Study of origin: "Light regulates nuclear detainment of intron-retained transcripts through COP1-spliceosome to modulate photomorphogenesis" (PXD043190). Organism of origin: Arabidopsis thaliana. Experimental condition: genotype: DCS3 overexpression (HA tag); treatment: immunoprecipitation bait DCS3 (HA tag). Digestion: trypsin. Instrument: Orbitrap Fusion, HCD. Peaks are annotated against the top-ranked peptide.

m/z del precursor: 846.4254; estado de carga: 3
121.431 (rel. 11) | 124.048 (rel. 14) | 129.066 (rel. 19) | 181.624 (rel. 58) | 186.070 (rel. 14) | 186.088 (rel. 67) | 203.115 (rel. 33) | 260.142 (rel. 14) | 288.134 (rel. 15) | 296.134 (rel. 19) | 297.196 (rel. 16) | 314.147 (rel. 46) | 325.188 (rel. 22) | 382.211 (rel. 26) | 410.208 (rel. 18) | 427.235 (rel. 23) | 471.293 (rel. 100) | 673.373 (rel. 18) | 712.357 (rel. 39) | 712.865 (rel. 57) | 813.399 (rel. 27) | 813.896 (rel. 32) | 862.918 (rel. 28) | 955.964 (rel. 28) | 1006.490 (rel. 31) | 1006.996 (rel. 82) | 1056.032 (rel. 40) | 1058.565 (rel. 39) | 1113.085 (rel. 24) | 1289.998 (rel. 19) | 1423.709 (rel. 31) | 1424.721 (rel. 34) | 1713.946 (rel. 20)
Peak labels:
mz,ion
129.066,b2
186.088,b3
260.142,internal-TW-CO
288.134,internal-TW
296.134,b4-H2O
314.147,b4
325.188,internal-PGGL
410.208,b5-NH3
427.235,b5
471.293,y5
673.373,y7
712.357,y14^2
712.865,y14^2 isotope
813.399,y16^2
813.896,y16^2 isotope
862.918,y17^2
955.964,y18^2
1006.490,y19^2
1056.032,y20^2
1058.565,y11
1423.709,y14
1424.721,y14 isotope
First choice: GAGQIVTWVSDPMHGNTIMAPGGLK - almost certain, 99%
Calculated mass: 2536.2566 Da; Error: -0.9 ppm; Cleavages seen: 12 of 24; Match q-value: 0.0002; Measured neutral mass: 2536.254 Da; Order taken from the database: G1-A2, S10-D11, P12-H14, G15-I18, M19-A20, P21-K25